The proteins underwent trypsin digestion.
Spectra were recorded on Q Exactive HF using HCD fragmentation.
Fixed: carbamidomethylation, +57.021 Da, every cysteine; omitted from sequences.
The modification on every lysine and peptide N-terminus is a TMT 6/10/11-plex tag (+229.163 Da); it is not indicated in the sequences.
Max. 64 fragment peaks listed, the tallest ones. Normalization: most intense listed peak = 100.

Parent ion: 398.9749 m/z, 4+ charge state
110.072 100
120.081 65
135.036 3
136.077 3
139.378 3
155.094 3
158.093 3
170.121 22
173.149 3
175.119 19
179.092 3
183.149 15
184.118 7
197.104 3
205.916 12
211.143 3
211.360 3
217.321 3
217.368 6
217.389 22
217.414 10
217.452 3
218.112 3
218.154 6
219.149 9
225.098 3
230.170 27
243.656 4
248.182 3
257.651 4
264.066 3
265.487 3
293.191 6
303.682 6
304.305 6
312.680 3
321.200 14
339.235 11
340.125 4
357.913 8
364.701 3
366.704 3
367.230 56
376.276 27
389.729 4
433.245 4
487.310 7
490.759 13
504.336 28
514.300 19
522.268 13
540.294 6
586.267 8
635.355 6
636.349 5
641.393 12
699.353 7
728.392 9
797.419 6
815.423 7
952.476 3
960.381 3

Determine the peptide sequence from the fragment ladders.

The 4+ precursor at m/z 398.9749 corresponds to a neutral mass of 1591.870 Da.

From a start of water plus a proton (19.018), the y ions read from the C-terminal end:
y1 376.276: +357.258 = K(+229.16)
y2 504.336: +128.060 = Q
y3 641.393: +137.057 = H
Difference between MH+ and the last y ion: 951.48 = a gap of unknown composition

From a start of one proton (1.007), the b ions read from the N-terminal end:
b1 367.230: +366.223 = H with the terminal +229.16
b2 514.300: +147.070 = F
b4 728.392: +214.092 = a gap that may be D + V (this step gives no order)
b5 815.423: +87.031 = S
b6 952.476: +137.053 = H
Between the last b ion and the whole peptide (MH+ - H2O): 622.39 = a gap of unknown composition

Reading, N- to C-terminus: HF<gap 214.092>SHHQK (unresolved stretches are given as masses).

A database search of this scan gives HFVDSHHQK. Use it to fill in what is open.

The gap of 214.092 is VD, calculated 214.095.
Whole peptide: calculated 1591.863 Da, measured 1591.870.

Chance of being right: 99%
Annotation: Imm-H = 110.072, Imm-F = 120.081, b1(2+) = 184.118, internal SH-28 = 197.104, internal SH = 225.098, intact tag = 230.170, b2(2+) = 257.651, y3(2+) = 321.200, a1 = 339.235, internal DSH = 340.125, b4(2+) = 364.701, b1 = 367.230, y1 = 376.276, y4(2+) = 389.729, y5(2+) = 433.245, y2-17 = 487.310, y6(2+) = 490.759, y2 = 504.336, b2 = 514.300, y7(2+) = 540.294, y3 = 641.393, b4 = 728.392, b5-18 = 797.419, b5 = 815.423, b6 = 952.476